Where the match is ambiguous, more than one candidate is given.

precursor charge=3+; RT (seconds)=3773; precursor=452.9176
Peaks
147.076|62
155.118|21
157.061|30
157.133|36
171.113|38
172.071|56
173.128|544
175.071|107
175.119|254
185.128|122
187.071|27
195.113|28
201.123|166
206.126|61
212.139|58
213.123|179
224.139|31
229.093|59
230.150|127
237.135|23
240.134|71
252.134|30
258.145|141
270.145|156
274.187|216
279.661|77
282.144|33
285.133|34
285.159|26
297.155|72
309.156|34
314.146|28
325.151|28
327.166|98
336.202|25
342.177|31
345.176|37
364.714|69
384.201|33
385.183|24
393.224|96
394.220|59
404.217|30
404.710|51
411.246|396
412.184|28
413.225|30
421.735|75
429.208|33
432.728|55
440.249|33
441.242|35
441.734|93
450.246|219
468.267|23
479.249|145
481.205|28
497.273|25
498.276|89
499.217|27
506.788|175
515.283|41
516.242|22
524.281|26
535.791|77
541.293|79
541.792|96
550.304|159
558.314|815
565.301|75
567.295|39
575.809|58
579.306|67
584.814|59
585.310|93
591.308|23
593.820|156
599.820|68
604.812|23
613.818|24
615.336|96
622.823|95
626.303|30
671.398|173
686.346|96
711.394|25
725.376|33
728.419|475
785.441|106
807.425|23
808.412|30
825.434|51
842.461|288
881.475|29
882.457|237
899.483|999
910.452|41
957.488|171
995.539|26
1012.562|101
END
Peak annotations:
  175.119 y1+
  274.187 y2+
  411.246 y3+
  206.126 y3++
  558.314 y4+
  279.661 y4++
  671.398 y5+
  336.202 y5++
  728.419 y6+
  364.714 y6++
  842.461 y7+
  421.735 y7++
  899.483 y8+
  450.246 y8++
  1012.562 y9+
  506.788 y9++
  550.304 y10++
  593.820 y11++
  171.113 b1+
  258.145 b2+
  345.176 b3+
  515.283 b5+
  686.346 b7+
  394.220 y3-NH3+
  541.293 y4-NH3+
  711.394 y6-NH3+
  825.434 y7-NH3+
  413.225 y7-NH3++
  882.457 y8-NH3+
  441.734 y8-NH3++
  995.539 y9-NH3+
  498.276 y9-NH3++
  541.792 y10-NH3++
  584.814 y11-H2O++
  585.310 y11-NH3++
  240.134 b2-H2O+
  327.166 b3-H2O+
  440.249 b4-H2O+
  497.273 b5-H2O+
  230.150 a2+
  147.076 int. SS-CO
  157.061 int. SS-H2O
  172.071 int. GN
  173.128 int. SL-CO
  175.071 int. SS
  201.123 int. SL
  229.093 int. GNG
  237.135 int. HV
  285.133 int. FH
  342.177 int. LGNG
  384.201 int. FHV
Ranked matches:
- (cam)-ISSLGNGLFHVR (confidence 90%)
Modifications: carbamidomethylation on the N-terminus
Molecular formula: C60H97N19O17
Theoretical neutral mass: 1355.7310 Da
Error: -0.0 ppm
Intensity explained: 74%
Bonds covered: 11 of 11
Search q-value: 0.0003
Measured neutral mass: 1355.731 Da

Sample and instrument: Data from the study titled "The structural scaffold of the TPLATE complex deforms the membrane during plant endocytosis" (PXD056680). Sample species: Arabidopsis thaliana. The study determines the structure and flexibility of the plant TPLATE endocytic complex by integrative structural approaches including crosslinking mass spectrometry. Proteins were digested with trypsin.